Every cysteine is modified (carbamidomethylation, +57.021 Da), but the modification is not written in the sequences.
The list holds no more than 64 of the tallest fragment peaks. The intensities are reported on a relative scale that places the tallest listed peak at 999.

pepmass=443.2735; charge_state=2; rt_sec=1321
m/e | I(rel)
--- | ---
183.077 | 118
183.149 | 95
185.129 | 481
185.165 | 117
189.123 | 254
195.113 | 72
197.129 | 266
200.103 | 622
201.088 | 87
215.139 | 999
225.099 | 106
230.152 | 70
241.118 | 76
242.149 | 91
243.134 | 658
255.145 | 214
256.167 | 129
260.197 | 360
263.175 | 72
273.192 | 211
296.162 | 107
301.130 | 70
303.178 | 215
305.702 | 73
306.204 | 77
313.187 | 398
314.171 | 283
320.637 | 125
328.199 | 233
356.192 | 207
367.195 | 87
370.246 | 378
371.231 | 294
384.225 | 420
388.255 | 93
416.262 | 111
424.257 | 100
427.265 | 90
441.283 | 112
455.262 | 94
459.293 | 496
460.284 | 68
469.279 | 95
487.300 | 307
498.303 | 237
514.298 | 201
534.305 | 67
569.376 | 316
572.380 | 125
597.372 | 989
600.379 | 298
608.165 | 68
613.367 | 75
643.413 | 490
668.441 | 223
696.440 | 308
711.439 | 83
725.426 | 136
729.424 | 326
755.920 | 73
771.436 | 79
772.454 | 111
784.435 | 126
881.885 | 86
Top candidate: LEAIAQIK
Assignment confidence: 99%
Runners-up: none in contention
Mods: none
Precursor error: -0.8 ppm
Bond coverage: 6 of 7
Measured neutral mass: 884.532 Da
Peak annotations:
215.14 a2
230.15 y4^2
243.13 b2
256.17 AIA internal
260.20 y2
296.16 b3-H2O
313.19 IAQ internal
314.17 b3
370.25 y3-H2O
371.23 y3-NH3
384.23 AIAQ internal
388.26 y3
441.28 y4-H2O
459.29 y4
572.38 y5
643.41 y6
772.45 y7

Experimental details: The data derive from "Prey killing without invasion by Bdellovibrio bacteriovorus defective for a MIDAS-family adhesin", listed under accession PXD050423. Recorded for this sample: organism: Escherichia coli prey with Bdellovibrio bacteriovorus predator; strain: B. bacteriovorus HD100 Δbd0875 on E. coli S17-1; material: empty bdelloplasts enriched by Percoll gradient; genotype: predator deletion of bd0875 (MIDAS adhesin). Proteins were digested with trypsin. Fragmentation was carried out by HCD, with Q Exactive as the instrument.